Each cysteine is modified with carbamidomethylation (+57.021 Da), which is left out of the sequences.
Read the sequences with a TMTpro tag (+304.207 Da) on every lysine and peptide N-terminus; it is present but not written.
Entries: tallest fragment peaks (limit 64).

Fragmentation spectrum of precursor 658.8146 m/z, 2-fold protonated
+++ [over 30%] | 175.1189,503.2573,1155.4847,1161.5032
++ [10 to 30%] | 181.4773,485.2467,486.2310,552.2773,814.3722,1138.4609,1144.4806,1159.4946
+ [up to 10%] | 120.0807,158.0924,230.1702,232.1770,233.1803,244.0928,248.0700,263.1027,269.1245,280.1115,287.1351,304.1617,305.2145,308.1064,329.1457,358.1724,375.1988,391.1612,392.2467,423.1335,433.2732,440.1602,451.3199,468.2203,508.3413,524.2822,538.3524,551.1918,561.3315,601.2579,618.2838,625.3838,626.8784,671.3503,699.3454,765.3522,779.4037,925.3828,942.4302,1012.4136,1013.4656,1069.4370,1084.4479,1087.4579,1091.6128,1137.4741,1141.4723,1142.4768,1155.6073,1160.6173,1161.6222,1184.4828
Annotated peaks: 175.1189 (y1 +R) | 304.1617 (y2 +E) | 375.1988 (y3 +A) | 503.2573 (y4 +Q) | 618.2838 (y5 +D) | 765.3522 (y6 +F) | 925.3828 (y7 +C) | 392.2467 (b1 +S) | 552.2773 (b2 +C) | 699.3454 (b3 +F) | 814.3722 (b4 +D) | 942.4302 (b5 +Q) | 1013.4656 (b6 +A) | 158.0924 (y1-NH3) | 287.1351 (y2-NH3) | 358.1724 (y3-NH3) | 485.2467 (y4-H2O) | 486.2310 (y4-NH3) | 601.2579 (y5-NH3) | 524.2822 (a2) | 671.3503 (a3) | 244.0928 (DQ internal) | 263.1027 (FD internal) | 280.1115 (CF-CO internal) | 308.1064 (CF internal) | 329.1457 (QAE internal) | 391.1612 (FDQ internal) | 423.1335 (CFD internal) | 551.1918 (CFDQ internal) | 120.0807 (immonium F) | 305.2145 (intact tag)
Sequence: SCFDQAER
Assignment confidence: high, 99%
Calculated mass: 1315.6151 Da
Intensity explained: 54%
Backbone bonds with an ion: 7 of 7
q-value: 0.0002
Neutral mass: 1315.615 Da

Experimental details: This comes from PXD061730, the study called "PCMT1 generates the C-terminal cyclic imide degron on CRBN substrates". Species listed for the study: Homo sapiens and Mus musculus. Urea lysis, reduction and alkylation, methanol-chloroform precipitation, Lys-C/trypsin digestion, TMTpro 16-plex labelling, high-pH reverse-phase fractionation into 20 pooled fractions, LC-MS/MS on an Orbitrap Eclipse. Recorded for this sample: run type: fraction series; material: hippocampus; tmt channels: wild type and Crbn knockout mice (4 each); fraction: 10. Digested with trypsin. Precursors were fragmented using HCD; instrument: Orbitrap Eclipse.